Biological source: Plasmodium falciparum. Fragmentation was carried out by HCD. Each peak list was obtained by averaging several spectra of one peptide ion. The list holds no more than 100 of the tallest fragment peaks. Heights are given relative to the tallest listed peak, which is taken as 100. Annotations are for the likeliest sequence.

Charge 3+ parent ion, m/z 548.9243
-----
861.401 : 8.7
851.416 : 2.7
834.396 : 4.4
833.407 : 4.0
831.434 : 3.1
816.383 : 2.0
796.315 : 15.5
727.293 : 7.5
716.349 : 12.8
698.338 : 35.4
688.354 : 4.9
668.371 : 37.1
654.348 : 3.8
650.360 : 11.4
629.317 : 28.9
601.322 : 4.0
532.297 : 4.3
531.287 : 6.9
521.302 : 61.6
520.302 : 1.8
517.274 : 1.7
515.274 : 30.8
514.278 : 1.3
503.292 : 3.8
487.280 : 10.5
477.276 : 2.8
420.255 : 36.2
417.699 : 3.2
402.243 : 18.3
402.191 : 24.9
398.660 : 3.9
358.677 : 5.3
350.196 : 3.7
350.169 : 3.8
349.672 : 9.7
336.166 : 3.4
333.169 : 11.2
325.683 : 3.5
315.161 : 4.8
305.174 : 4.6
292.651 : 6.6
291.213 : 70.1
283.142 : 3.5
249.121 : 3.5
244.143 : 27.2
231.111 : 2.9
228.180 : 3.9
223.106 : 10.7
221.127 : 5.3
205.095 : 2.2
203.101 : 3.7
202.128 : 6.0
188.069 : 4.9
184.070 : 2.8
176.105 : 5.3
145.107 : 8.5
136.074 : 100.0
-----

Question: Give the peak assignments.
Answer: {"291.213": "y1 +K[iTRAQ4plex]", "420.255": "y2 +E", "521.302": "y3 +T", "668.371": "y4 +F", "831.434": "y5 +Y", "202.128": "b1 +[iTRAQ4plex]-G", "333.169": "b2 +M", "727.293": "b5 +S[Phospho]LN", "402.243": "y2-H2O", "503.292": "y3-H2O", "650.360": "y4-H2O", "325.683": "y4-H2O++", "315.161": "b2-H2O", "402.191": "b3-H3PO4", "515.274": "b4-H3PO4", "629.317": "b5-H3PO4", "716.349": "b6-H3PO4", "796.315": "b6-H2O", "305.174": "a2", "221.127": "FT-CO internal", "231.111": "FT-H2O internal", "249.121": "FT internal", "136.074": "Y immonium", "145.107": "cleaved tag"}

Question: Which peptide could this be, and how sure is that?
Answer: {"[iTRAQ4plex]-GMS[Phospho]LNSYFTEK[iTRAQ4plex]": "99%"}

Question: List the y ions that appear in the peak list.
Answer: y1, y2, y3, y4 and y5.

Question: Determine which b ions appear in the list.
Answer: b1, b2 and b5.

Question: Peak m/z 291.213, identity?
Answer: Peak at m/z 291.213, assigned y1: the last residue (K), charge 1+.